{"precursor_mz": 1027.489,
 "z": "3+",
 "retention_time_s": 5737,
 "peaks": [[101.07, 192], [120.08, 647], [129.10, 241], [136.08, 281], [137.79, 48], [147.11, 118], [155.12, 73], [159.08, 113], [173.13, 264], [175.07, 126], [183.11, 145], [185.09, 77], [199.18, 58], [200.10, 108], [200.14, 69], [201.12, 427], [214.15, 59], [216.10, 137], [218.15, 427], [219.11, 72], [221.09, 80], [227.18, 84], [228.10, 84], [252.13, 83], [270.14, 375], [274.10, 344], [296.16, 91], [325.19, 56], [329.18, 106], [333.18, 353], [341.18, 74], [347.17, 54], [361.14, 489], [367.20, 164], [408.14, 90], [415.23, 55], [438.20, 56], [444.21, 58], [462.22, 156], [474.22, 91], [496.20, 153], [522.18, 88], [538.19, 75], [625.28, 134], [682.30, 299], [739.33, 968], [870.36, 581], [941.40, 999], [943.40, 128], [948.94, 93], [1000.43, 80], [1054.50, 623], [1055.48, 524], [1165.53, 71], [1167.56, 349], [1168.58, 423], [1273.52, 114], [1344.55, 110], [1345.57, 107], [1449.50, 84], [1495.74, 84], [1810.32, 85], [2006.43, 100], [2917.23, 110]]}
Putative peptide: ISSADPSNSSSAFAQLTNILLAMGGYEDAK with a sodium ion in place of a proton (+21.982 Da); the site is not settled
How sure: 0.90
Other possibilities: none found
Protein: ABC transporter, solute-binding protein (FUT82_08720, A0A0B7GSH4); Protein positions: 156-185
Identified fragments: 147.11 -> y1, 218.15 -> y2, 333.18 -> y3, 462.22 -> y4, 625.28 -> y5, 682.30 -> y6, 739.33 -> y7, 870.36 -> y8, 941.40 -> y9, 1054.50 -> y10, 1167.56 -> y11, 1495.74 -> y14, 201.12 -> b2, 496.20 -> b5, 1273.52 -> b13, 1344.55 -> b14, 129.10 -> y1-H2O, 200.14 -> y2-H2O, 444.21 -> y4-H2O, 183.11 -> b2-H2O, 270.14 -> b3-H2O, 341.18 -> b4-H2O, 173.13 -> a2, 159.08 -> int. SA, 175.07 -> int. SS, 185.09 -> int. PS, 199.18 -> int. IL-CO, 200.10 -> int. AQ, 216.10 -> int. TN, 219.11 -> int. AF, 221.09 -> int. GY, 227.18 -> int. IL, 329.18 -> int. LTN, 347.17 -> int. FAQ, 408.14 -> int. YED, 101.07 -> immonium Q, 120.08 -> immonium F, 136.08 -> immonium Y

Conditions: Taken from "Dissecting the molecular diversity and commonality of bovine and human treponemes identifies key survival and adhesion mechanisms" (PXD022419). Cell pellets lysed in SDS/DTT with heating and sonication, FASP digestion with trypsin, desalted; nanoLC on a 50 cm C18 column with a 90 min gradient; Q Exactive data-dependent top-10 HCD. The sample: material: cell pellet. Enzyme: trypsin. Spectrometer: Q Exactive.